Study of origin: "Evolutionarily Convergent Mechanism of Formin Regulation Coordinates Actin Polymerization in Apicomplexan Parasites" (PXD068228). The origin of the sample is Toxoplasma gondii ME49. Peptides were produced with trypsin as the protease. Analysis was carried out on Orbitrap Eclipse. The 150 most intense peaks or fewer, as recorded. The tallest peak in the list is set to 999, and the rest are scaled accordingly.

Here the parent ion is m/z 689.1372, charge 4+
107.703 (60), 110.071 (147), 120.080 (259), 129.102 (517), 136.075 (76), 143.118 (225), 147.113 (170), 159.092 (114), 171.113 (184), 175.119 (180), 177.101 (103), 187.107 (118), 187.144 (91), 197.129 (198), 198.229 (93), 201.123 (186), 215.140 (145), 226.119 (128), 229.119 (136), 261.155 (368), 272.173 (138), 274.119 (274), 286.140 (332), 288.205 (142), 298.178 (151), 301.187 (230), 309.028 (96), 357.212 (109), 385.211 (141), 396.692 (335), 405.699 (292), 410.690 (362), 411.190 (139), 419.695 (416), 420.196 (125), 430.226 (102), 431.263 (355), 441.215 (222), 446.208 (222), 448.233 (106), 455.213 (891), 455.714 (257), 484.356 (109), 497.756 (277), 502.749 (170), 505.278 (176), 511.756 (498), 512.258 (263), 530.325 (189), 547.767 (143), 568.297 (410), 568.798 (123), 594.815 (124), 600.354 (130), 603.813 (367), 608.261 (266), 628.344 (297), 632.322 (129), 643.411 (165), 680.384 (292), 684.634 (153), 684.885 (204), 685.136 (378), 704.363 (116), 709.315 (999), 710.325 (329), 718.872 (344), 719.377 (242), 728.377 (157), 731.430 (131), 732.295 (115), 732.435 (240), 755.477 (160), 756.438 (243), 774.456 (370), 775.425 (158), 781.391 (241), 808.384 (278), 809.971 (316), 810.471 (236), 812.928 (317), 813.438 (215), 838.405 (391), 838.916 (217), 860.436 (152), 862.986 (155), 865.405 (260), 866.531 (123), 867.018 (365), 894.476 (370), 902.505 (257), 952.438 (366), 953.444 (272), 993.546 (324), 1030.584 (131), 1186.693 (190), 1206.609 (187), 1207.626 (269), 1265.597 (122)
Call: EGQTREHALLAFTLGVKQMIVGINK
Chance of being right: 0.99
PTMs: none
Calculated monoisotopic mass: 2752.5058 Da
Precursor error: +5.0 ppm
Matched intensity: 43%
Bond coverage: 14 of 24
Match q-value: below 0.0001
Protein: Elongation factor 1-alpha (TGME49_286420, A0A125YKL3)
Neutral mass: 2752.520 Da
Annotation:
- b8^2, 455.213
- y1-H2O, 129.102
- b9^2, 511.756
- b7^2, 419.695
- b10^2, 568.297
- precursor-NH3^4 isotope, 685.136
- y7, 774.456
- y2, 261.155
- b11^2, 603.813
- b7-H2O^2, 410.690
- y4, 431.263
- b13-H2O^2, 718.872
- b15^2, 812.928
- y15^2, 809.971
- b9^2 isotope, 512.258
- imm F, 120.080
- b8^2 isotope, 455.714
- y8, 902.505
- b13-H2O^2 isotope, 719.377
- y15^2 isotope, 810.471
- b8-H2O^2, 446.208
- precursor-NH3^4, 684.885
- y11, 1186.693
- y5, 530.325
- b11, 1206.609
- b9-H2O^2, 502.749
- y1, 147.113
- y6, 643.411
- precursor-H2O^4, 684.634
- imm H, 110.071
- b7-H2O^2 isotope, 411.190
- b7^2 isotope, 420.196
- b11-H2O^2, 594.815
- b10^2 isotope, 568.798
- b19^3, 704.363
- y3-NH3, 357.212
Probably co-isolated: LTTPTYGDLNHLVSAAM(+15.99)SGVTC(+57.02)C(+57.02)LR [z=4] - y1 175.119, b2 215.140, y2 288.205, y3 448.233, y4 608.261, y5 709.315, y6 808.384, y7 865.405, y8 952.438